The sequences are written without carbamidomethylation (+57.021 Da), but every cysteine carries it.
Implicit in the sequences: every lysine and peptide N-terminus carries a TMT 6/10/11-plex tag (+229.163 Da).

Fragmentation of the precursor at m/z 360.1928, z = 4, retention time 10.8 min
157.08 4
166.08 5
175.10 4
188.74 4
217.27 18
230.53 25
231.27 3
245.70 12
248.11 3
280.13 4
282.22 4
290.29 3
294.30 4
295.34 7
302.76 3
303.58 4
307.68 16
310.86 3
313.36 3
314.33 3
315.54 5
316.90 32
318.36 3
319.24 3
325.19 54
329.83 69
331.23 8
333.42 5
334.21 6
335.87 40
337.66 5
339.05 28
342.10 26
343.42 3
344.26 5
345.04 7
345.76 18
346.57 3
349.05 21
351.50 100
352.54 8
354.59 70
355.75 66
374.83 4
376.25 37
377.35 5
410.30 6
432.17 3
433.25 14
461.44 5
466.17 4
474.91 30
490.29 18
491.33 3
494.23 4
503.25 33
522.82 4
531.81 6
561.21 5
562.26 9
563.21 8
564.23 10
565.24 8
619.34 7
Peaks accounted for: 217.27 y(2)^2 | 245.70 y(3)^2 | 316.90 b(6)^3 | 331.23 a(1) | 345.76 b(4)^2 | 376.25 y(1) | 377.35 y(1) isotope | 433.25 y(2) | 474.91 b(6)^2 | 490.29 y(3) | 491.33 y(3) isotope | 503.25 b(7)^2 | 619.34 y(4)
Top hit: EGHHEEGGK
Posterior probability: 98%
Calculated mass: 1436.7414 Da
Error: +0.5 ppm
Intensity explained: 25%
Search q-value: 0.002
Protein: High mobility group nucleosome-binding domain-containing protein 5 (Hmgn5, Q9JL35)
Residues: 336-344
Protein's organism: Mus musculus
Observed mass: 1436.742 Da
Order not shown by the fragments: E1-H4

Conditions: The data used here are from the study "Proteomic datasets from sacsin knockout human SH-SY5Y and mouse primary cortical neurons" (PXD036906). organism=Mus musculus. Digestion: trypsin. Fragment ions were generated by CID. Low-resolution MS/MS; allow 0.5 m/z on fragment masses.